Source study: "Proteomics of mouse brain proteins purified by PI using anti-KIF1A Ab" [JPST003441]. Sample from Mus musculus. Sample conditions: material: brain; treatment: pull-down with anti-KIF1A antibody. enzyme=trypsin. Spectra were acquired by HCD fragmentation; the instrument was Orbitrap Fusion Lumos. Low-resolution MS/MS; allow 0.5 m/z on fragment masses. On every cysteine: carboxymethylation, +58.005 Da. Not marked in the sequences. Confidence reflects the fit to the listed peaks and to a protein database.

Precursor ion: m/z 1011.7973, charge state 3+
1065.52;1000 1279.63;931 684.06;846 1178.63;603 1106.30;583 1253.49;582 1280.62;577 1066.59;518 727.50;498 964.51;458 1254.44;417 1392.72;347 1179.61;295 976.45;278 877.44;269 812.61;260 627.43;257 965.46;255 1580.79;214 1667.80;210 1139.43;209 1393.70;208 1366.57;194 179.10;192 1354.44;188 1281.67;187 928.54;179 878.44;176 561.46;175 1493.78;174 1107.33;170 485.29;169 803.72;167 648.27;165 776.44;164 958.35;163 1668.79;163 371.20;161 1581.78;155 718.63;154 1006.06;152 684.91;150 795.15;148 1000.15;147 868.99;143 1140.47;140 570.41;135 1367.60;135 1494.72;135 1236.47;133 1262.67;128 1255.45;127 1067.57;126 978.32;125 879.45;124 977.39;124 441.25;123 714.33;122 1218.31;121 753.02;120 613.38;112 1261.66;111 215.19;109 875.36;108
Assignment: TPQNSADCTYNLSSTLTLTSTQYNSHK
Estimated confidence: 95%
Modified residues: only the fixed ones
Precursor mass error: +1.0 ppm
Explained intensity: 83%
Bonds covered: 22 of 26
Order not shown by the fragments: P2-Q3, S5-A6, S25-K27
Assignments: 371.20 = y3 | 441.25 = b4 | 485.29 = y4 | 570.41 = b10(2+) | 627.43 = b11(2+) | 648.27 = y5 | 684.06 = b12(2+) | 714.33 = b7 | 727.50 = b13(2+) | 776.44 = y6 | 812.61 = y21(3+) or b15-18(2+) | 868.99 = b16-18(2+) | 875.36 = b8 | 877.44 = y7 | 878.44 = y7+i | 928.54 = b17(2+) | 958.35 = b9-18 | 964.51 = y8 | 965.46 = y8+i | 976.45 = b9 | 977.39 = b9+i | 978.32 = y26(3+) | 1006.06 = precursor-18(3+) | 1065.52 = y9 | 1066.59 = y9+i | 1139.43 = b10 | 1140.47 = b10+i | 1178.63 = y10 | 1179.61 = y10+i | 1218.31 = y21(2+) | 1236.47 = b11-17 | 1253.49 = b11 | 1254.44 = b11+i | 1261.66 = y11-18 | 1262.67 = y11-17 | 1279.63 = y11 | 1280.62 = y11+i | 1354.44 = y24(2+) | 1366.57 = b12 | 1367.60 = b12+i | 1392.72 = y12 | 1393.70 = y12+i | 1493.78 = y13 | 1494.72 = y13+i | 1580.79 = y14 | 1581.78 = y14+i | 1667.80 = y15 | 1668.79 = y15+i